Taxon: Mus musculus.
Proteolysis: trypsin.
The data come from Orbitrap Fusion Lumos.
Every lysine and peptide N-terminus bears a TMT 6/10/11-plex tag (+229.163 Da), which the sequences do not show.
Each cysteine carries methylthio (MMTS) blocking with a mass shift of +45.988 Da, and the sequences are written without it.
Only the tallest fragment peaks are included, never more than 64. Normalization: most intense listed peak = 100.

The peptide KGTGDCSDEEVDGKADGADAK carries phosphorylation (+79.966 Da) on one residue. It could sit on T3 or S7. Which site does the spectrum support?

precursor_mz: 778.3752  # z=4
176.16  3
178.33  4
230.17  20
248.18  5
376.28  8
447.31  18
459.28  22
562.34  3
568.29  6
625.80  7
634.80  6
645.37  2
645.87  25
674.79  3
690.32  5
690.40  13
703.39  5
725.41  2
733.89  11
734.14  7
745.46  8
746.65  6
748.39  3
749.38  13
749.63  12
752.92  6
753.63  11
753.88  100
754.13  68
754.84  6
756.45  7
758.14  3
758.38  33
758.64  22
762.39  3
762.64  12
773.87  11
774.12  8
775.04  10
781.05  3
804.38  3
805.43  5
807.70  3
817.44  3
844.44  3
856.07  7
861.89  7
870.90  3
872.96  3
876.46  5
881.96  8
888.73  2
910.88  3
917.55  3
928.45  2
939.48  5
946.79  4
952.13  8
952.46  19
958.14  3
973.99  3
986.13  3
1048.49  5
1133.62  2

S7 carries the modification: KGTGDCS(+79.97)DEEVDGKADGADAK. Evidence: b5 2+ at 459.28 and b5 at 917.55. Fits S7. Does not fit T3.

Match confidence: 99%
Peak labels:
- whole tag, 230.17
- y1, 376.28
- y2, 447.31
- b5 2+, 459.28
- y3, 562.34
- b7-H3PO4 2+, 568.29
- b8-H3PO4 2+, 625.80
- y9 2+, 645.87
- b8 2+, 674.79
- b9-H3PO4 2+, 690.32
- y5, 690.40
- y10 2+, 703.39
- y11 2+, 752.92
- prec-H3PO4 4+, 753.88
- prec-H3PO4 4+ iso1, 754.13
- b10-H3PO4 2+, 754.84
- prec-H2O 4+, 773.87
- prec-NH3 4+, 774.12
- b11-H3PO4 2+, 804.38
- y6, 805.43
- b16 3+, 807.70
- y12 2+, 817.44
- b12-H3PO4 2+, 861.89
- y13-H2O 2+, 872.96
- y7, 876.46
- y13 2+, 881.96
- b19 3+, 888.73
- b12 2+, 910.88
- b5, 917.55
- y14 2+, 939.48
- y15-H3PO4 2+, 973.99
- y16-H3PO4 2+, 1048.49